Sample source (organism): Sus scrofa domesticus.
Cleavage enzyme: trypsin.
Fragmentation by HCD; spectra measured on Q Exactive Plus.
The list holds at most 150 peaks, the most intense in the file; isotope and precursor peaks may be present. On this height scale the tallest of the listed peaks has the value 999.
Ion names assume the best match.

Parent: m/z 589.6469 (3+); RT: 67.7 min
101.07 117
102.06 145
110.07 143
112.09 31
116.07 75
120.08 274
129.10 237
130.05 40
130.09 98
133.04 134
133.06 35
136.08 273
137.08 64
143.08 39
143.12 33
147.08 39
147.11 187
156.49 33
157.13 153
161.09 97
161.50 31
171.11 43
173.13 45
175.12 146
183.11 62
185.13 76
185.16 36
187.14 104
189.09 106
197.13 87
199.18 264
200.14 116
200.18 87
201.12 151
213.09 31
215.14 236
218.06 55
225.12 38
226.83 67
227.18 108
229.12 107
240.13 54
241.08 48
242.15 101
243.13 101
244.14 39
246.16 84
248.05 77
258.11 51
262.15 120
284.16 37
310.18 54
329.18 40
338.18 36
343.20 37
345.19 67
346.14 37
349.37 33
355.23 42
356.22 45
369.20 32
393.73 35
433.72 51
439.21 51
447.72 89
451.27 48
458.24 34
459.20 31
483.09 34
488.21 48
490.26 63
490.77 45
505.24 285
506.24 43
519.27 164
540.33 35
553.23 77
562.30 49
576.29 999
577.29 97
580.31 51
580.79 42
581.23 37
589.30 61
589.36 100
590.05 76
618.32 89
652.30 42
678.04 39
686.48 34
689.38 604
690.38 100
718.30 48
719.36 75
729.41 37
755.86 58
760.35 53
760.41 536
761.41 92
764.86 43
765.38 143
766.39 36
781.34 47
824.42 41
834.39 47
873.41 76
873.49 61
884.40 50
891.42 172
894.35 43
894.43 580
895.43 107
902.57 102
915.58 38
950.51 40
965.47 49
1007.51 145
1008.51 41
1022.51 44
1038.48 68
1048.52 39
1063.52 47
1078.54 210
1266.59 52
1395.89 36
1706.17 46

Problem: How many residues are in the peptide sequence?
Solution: It contains 16 residues.

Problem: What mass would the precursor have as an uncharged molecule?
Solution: 1765.919 Da, which is the difference m/z − 1.00728 multiplied by 3.

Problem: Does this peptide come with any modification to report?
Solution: Yes - carbamidomethylation on C13.

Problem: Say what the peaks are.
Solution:
y1	175.12
y2	246.16
y4	519.27
y5	576.29
y6	689.38
y6++	345.19
y7	760.41
y8	873.49
b2	215.14
b4	451.27
b5	580.31
b7	765.38
b8	894.43
b8++	447.72
b9	1007.51
b10	1078.54
b2-H2O	197.13
b5-H2O	562.30
b8-NH3++	439.21
a2	187.14
internal-LG-CO	143.12
internal-LA-CO	157.13
internal-LG	171.11
internal-TV-CO	173.13
internal-TV-H2O	183.11
internal-LA	185.13
internal-TV	201.12
internal-GC[+57.0215]	218.06
internal-EL-H2O	225.12
internal-ALG	242.15
internal-EL	243.13
internal-QE	258.11
internal-TVH	338.18
internal-LALG	355.23
Q immonium	101.07
E immonium	102.06
H immonium	110.07
R-NH3 immonium	112.09
C(cam) immonium	133.04
internal-EL isotope	244.14
y5 isotope	577.29
y6 isotope	690.38
y7 isotope	761.41
b7 isotope	766.39
b8 isotope	895.43
b9 isotope	1008.51

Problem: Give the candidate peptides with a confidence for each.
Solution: LTVHEGQELALGC[+57.0215]LAR
P(correct): 99%

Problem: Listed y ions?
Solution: y1, y2, y4, y5, y6, y7 and y8.

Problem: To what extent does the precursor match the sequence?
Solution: The computed m/z is 589.6454; the error is therefore +2.5 ppm.

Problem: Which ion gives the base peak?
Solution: The identity of the m/z 576.29 peak is y5: the last 5 residues (GCLAR), charge 1+.